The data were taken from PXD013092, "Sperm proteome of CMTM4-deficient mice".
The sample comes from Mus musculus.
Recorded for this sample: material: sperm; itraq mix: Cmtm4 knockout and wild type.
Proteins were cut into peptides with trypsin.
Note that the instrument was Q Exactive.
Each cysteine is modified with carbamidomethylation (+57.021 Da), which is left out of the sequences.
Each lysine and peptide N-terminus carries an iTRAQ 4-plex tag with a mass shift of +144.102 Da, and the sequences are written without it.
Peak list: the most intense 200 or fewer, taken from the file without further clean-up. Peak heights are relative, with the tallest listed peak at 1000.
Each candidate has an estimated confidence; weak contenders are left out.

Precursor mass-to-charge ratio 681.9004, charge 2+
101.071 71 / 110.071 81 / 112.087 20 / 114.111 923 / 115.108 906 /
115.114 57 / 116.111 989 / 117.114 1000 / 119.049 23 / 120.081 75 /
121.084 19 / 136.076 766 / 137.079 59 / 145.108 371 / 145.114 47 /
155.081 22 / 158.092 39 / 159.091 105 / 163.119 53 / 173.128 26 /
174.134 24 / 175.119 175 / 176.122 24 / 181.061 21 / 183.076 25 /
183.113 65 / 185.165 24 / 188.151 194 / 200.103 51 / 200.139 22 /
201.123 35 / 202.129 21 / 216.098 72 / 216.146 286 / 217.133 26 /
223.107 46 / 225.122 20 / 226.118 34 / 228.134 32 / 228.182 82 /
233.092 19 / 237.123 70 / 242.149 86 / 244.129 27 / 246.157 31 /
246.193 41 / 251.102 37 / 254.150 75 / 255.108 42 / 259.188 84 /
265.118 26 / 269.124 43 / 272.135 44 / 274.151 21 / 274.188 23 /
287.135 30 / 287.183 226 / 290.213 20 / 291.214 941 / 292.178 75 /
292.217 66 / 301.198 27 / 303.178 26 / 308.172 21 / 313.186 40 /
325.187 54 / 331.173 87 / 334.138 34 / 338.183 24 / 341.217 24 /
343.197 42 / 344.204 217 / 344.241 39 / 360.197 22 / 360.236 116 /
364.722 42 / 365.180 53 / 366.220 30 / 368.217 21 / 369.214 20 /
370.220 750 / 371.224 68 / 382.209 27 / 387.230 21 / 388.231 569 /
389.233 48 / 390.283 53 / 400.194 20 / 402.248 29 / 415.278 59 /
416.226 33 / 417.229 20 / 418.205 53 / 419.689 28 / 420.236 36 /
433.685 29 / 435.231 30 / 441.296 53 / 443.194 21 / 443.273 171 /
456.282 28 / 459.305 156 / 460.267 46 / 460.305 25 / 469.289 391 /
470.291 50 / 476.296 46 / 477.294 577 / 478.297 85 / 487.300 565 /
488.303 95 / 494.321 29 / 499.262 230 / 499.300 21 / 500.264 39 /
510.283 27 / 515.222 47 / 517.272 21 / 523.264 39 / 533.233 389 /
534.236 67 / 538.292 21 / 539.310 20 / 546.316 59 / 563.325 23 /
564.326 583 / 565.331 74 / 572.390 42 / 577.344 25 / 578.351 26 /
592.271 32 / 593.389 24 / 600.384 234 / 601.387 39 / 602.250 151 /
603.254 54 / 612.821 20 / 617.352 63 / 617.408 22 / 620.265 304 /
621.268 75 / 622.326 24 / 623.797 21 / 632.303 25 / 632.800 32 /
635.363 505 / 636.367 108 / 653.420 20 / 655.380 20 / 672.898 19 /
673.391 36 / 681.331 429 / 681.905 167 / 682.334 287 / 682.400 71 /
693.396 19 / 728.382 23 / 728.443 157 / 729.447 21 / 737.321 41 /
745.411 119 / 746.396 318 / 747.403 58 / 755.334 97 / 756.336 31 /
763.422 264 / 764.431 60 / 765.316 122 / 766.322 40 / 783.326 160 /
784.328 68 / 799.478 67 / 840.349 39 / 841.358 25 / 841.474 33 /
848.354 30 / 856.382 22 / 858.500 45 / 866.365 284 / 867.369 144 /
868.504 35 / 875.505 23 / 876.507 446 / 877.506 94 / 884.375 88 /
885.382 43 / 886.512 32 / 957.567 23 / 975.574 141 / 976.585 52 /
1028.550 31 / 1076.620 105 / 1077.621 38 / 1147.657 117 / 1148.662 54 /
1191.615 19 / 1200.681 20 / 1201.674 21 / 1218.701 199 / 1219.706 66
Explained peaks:
y1 291.214
y2 477.294
y3 564.326
y4 635.363
y5 763.422
y6 876.507
y7 975.574
y8 1076.620
y9 1147.657
b1 216.146
b2 287.183
b3 388.231
b4 487.300
b5 600.384
b6 728.443
b7 799.478
b8 886.512
y1-NH3 274.188
y2-NH3 460.267
y3-H2O 546.316
y4-H2O 617.352
y5-H2O 745.411
y5-NH3 746.396
y6-H2O 858.500
y7-H2O 957.567
b3-H2O 370.220
b4-H2O 469.289
b8-H2O 868.504
a1 188.151
a2 259.188
a3 360.236
a4 459.305
a5 572.390
precursor-H2O++ 672.898
precursor-NH3++ 673.391
precursor++ 681.905
internal TV-CO 173.128
internal TV-H2O 183.113
internal QA 200.103
internal TV 201.123
internal IQ 242.149
internal QAS-H2O 269.124
internal QAS 287.135
internal IQA 313.186
internal VIQ 341.217
immonium Q 101.071
immonium W 159.091
whole tag 145.108
reporter 114.111
reporter 115.108
reporter 115.114
reporter 116.111
reporter 117.114
y1 13C 292.217
b3-H2O 13C 371.224
b3 13C 389.233
a4 13C 460.305
b4-H2O 13C 470.291
y2 13C 478.297
b4 13C 488.303
y3 13C 565.331
b5 13C 601.387
y4 13C 636.367
b6 13C 729.447
y5-NH3 13C 747.403
y5 13C 764.431
y6 13C 877.506
y7 13C 976.585
y8 13C 1077.621
y9 13C 1148.662
Assignment: AATVIQASWK [99%]
PTMs: only the fixed ones; Precursor mass error: -3.5 ppm; Matched intensity: 64%; Bonds covered: 9 of 9; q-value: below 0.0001; From protein: IQ domain-containing protein N (Iqcn, A0A1D5RMD1); Position in protein: 86-95; Organism: Mus musculus; Observed mass: 1361.786 Da